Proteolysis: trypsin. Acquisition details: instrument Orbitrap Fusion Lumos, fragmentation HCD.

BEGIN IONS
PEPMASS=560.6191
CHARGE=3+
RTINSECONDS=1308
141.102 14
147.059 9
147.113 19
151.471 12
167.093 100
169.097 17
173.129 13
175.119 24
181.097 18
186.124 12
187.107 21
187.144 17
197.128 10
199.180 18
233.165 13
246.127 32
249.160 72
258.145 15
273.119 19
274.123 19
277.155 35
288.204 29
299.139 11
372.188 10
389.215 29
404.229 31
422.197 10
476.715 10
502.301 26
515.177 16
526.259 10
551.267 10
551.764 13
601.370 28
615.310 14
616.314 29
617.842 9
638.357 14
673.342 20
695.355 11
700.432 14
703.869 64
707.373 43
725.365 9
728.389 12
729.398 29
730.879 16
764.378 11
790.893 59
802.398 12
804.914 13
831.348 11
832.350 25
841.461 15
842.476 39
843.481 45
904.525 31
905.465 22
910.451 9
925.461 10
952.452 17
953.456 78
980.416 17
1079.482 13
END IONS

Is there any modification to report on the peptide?
Yes, it has propionamide on C2.

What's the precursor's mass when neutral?
Applying (m/z − 1.00728) × 3 yields 1678.835 Da.

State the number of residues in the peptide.
Length: 15 residues.

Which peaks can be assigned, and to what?
y1 +K 147.11, y3 +NQ 389.22, y4 +I 502.30, y5 +V 601.37, y6 +V 700.43, y8 +GF 904.53, y11++ +SDK 617.84, y13++ +GD 703.87, y14++ +C(+71.04) 790.89, b2 +VC(+71.04) 274.12, b9 980.42, b10 +V 1079.48, y2-NH3 258.15, y3-NH3 372.19, y13-NH3++ 695.36, a2 246.13

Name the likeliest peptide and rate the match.
VC(+71.04)GDSDKGFVVINQK
Confidence: 90%
Could also be: none found

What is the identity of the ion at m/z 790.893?
m/z 790.893 is assigned as y14++, that is, the last 14 residues (CGDSDKGFVVINQK), charge 2+.

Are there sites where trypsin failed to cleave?
Uncut after K7; total 1.

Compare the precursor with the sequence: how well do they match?
Error in ppm: +0.4 (calculated m/z 560.6189).

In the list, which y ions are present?
y1, y3, y4, y5, y6, y8, y11, y13 and y14.